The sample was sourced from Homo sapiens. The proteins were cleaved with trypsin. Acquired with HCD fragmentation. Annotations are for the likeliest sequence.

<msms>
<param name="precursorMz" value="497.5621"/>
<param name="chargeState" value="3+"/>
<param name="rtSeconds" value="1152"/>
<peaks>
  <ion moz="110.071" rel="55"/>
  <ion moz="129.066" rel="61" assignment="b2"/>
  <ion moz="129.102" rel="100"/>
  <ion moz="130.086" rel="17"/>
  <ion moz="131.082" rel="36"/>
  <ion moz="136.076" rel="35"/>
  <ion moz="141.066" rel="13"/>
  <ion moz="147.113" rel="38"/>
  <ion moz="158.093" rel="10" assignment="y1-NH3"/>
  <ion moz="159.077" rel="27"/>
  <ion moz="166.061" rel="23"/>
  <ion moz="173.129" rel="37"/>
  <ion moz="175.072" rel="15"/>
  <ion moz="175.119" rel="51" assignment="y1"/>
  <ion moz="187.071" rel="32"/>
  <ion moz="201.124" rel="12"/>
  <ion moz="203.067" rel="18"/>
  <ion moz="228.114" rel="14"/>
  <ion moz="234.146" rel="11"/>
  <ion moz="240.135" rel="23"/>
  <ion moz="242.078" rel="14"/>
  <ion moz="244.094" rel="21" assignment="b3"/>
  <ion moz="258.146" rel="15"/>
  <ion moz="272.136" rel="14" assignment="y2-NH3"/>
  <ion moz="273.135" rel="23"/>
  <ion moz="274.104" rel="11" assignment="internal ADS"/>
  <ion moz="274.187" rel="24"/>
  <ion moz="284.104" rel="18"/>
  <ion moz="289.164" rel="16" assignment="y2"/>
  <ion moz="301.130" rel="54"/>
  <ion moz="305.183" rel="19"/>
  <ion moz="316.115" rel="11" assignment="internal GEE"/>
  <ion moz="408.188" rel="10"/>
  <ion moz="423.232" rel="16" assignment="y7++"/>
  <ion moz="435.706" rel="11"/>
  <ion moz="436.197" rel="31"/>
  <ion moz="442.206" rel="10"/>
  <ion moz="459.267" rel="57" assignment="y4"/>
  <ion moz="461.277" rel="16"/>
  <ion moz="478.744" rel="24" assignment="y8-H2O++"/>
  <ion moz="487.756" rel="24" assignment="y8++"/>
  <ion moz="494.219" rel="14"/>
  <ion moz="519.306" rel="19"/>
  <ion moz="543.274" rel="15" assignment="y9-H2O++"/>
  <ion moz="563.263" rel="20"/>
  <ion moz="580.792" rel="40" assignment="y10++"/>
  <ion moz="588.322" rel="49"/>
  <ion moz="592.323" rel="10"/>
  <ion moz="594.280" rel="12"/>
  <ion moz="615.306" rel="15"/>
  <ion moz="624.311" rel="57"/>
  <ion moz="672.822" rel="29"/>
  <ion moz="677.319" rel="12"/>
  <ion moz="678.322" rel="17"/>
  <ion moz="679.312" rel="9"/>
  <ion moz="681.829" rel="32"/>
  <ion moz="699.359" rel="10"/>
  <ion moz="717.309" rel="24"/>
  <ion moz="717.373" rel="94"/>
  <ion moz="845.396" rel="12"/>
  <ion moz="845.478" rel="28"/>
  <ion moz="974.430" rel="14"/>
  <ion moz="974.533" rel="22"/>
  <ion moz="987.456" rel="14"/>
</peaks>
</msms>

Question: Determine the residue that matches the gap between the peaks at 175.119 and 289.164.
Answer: Difference 114.045, in line with asparagine (N) (residue mass 114.043).

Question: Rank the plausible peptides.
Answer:
* GADSGEEKEEGINR (0.99)

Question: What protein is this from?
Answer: Protein PBDC1 (PBDC1, Q9BVG4), residues 194 to 207.

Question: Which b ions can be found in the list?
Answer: b2 and b3.

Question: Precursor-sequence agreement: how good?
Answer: Compared with the calculated m/z (497.5621), the error amounts to 0.0 ppm.